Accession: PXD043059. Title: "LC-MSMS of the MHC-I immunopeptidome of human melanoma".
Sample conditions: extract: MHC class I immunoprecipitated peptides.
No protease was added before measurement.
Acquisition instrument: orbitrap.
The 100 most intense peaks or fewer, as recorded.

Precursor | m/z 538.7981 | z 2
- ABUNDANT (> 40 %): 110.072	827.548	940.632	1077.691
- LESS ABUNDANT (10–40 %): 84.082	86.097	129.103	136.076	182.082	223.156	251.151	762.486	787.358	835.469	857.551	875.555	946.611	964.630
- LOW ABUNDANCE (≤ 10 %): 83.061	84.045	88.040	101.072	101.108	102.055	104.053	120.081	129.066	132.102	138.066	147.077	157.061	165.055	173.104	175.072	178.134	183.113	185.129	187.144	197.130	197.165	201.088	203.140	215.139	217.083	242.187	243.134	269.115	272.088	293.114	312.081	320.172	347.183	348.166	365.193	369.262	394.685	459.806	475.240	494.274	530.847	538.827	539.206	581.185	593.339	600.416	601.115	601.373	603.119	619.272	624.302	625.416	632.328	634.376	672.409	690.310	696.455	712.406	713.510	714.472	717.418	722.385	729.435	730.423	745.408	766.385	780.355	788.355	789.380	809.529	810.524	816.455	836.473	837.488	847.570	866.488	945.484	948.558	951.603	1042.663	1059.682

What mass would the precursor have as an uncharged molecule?
1075.582 Da, where the mass equals 2 times (m/z − 1.00728).

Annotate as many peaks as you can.
132.10 -> y1 +L, 601.37 -> y5, 729.44 -> y6 +Q, 866.49 -> y7 +H, 348.17 -> b3 +[-17.0265]-QVH, 632.33 -> b5 +QR, 745.41 -> b6 +I, 816.46 -> b7 +A, 945.48 -> b8 +E, 243.13 -> y2-H2O, 712.41 -> y6-NH3, 84.05 -> a1, 183.11 -> a2, 320.17 -> a3, 717.42 -> a6, 86.10 -> imm(L/I), 101.07 -> imm(Q), 102.06 -> imm(E), 110.07 -> imm(H)

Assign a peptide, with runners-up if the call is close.
[-17.0265]-QVHQRIAEL
Match confidence: 99%
Other candidates: none
Probable co-eluting peptide: HLNLRKIAL (2+), giving 203.14 -> y2, 251.15 -> b2, 365.19 -> b3, 600.42 -> y5, 634.38 -> b5, 713.51 -> y6, 827.55 -> y7, 875.56 -> b7, 940.63 -> y8